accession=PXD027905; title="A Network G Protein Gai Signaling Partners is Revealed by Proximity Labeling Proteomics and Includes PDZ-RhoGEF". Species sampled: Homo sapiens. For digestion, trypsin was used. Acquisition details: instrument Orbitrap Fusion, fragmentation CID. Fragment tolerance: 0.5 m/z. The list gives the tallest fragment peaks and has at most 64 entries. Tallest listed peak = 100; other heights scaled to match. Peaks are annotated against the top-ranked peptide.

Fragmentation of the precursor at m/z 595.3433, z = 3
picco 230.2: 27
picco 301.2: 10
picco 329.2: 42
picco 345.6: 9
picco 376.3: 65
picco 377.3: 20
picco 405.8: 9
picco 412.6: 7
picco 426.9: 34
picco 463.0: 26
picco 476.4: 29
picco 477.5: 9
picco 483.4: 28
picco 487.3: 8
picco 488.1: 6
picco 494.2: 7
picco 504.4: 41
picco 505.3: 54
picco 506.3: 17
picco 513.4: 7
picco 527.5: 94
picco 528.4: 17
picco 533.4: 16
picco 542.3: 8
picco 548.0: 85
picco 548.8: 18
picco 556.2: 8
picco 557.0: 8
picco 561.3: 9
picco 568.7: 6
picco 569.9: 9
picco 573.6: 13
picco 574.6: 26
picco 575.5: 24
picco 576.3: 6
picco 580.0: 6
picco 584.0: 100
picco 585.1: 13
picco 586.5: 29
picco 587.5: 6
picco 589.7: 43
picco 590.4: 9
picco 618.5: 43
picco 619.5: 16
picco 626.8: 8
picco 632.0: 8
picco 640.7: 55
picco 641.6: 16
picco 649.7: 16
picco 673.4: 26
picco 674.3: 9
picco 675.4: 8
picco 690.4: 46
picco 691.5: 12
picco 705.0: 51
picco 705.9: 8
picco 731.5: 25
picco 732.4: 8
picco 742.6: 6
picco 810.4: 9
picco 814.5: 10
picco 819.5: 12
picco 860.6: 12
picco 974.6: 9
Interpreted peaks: 301.2 b1, 376.3 y1, 377.3 y1 13C, 405.8 b5++, 463.0 b6++, 487.3 y2-H2O, 505.3 y2, 506.3 y2 13C, 527.5 b7++, 584.0 b8++, 589.7 parent-H2O+++, 618.5 y3, 619.5 y3 13C, 640.7 b9++, 673.4 b4, 674.3 b4 13C, 705.0 b10++, 731.5 y4, 732.4 y4 13C, 742.6 y10++, 810.4 b5, 860.6 y5, 974.6 y6
Proposed peptide: (tmt)-AC(cam)LVHNELLEK(tmt) [very strong, 99%]
Modifications: a TMT 6/10/11-plex tag on the N-terminus, carbamidomethylation on C2 and a TMT 6/10/11-plex tag on K11 | Matched intensity: 50% | Protein: Protein TASOR (TASOR, Q9UK61) | Organism: Homo sapiens | Measured neutral mass: 1783.008 Da